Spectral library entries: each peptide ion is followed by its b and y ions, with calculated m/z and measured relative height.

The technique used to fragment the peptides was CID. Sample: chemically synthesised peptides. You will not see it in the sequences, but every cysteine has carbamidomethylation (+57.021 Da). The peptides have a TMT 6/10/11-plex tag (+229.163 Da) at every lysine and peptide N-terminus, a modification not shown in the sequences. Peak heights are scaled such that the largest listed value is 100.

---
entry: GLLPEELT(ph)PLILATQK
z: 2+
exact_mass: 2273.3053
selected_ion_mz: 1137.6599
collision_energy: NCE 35
mz: [376.276,400.276,504.334,513.360,605.382,676.419,739.455,789.503,832.957,868.498,881.484,902.587,938.026,981.582,994.568,1015.671,1112.724,1293.738,1372.733,1406.822,1485.817,1598.901,1664.907,1669.938,1761.960,1875.044]
intensity: [4.0,11.0,3.0,28.0,7.0,10.0,9.0,19.0,4.0,15.0,3.0,8.0,1.0,11.0,1.0,4.0,100.0,2.0,3.0,5.0,7.0,3.0,12.0,2.0,11.0,1.0]
ion: ["y1","b2","y2","b3","y3","y4","b5","y5","y12 2+","b6","y13 2+","y6","y14 2+","b7","y15 2+","y7","y8","y9","b10","y10","b11","b12","y12","b13","y13","y14"]

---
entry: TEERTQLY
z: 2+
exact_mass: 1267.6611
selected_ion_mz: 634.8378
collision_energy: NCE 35
mz: [295.165,331.218,373.206,405.211,423.224,423.730,460.260,487.759,524.271,544.301,589.303,680.373,745.404,809.415,846.452,938.458,974.510,1087.594]
intensity: [10.6,17.0,27.7,4.3,4.3,12.8,85.1,93.6,4.3,80.9,46.8,42.6,10.6,100.0,4.3,23.4,8.5,2.1]
ion: ["y2","b1","b4 2+","y6 2+","y3","b5 2+","b2","b6 2+","y4","b7 2+","b3","y5","b4","y6","b5","y7","b6","b7"]

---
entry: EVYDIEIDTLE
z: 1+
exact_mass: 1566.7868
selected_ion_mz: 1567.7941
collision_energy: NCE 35
mz: [458.281,621.345,736.371,849.456,978.498,1091.582,1206.609,1307.657,1420.741]
intensity: [5.0,12.0,90.0,39.0,83.0,51.0,100.0,35.0,28.0]
ion: ["b2","b3","b4","b5","b6","b7","b8","b9","b10"]